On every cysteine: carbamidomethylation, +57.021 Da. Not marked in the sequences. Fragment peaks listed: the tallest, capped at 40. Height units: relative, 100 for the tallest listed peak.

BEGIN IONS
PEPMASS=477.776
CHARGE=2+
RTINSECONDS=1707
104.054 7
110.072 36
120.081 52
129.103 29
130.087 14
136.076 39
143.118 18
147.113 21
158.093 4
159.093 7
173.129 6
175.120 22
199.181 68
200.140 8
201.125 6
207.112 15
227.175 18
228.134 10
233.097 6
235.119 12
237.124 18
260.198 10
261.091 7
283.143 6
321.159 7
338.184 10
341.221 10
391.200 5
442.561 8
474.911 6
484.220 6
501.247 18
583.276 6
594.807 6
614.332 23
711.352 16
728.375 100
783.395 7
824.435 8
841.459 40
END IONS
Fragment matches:
- y1+ +R, 175.12
- y2+ +Y, 338.18
- y3+ +Y, 501.25
- y4+ +L, 614.33
- y5+ +N, 728.38
- y6+ +L, 841.46
- b2+ +IL, 227.18
- b3+ +N, 341.22
- y1-NH3+, 158.09
- y2-NH3+, 321.16
- y3-NH3+, 484.22
- y5-NH3+, 711.35
- y6-NH3+, 824.44
- a2+, 199.18
- internal LN-CO, 200.14
- internal LN, 228.13
- internal NLY, 391.20
- immonium Y, 136.08
Plausible peptides:
1) ILNLYYR, probability 99%
Elemental formula: C46H71N11O11 | Calculated mass: 953.5335 Da | Share of listed intensity explained: 57%

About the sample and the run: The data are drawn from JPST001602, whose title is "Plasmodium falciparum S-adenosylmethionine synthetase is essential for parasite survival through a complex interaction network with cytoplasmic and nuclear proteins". Recorded for this sample: organism: Plasmodium falciparum; strain: NF54; extract: streptavidin pull-down of biotinylated proteins; method: nanoLC-MS/MS Orbitrap Exploris 480 DDA positive mode. The protease here was trypsin. Precursors were fragmented using HCD.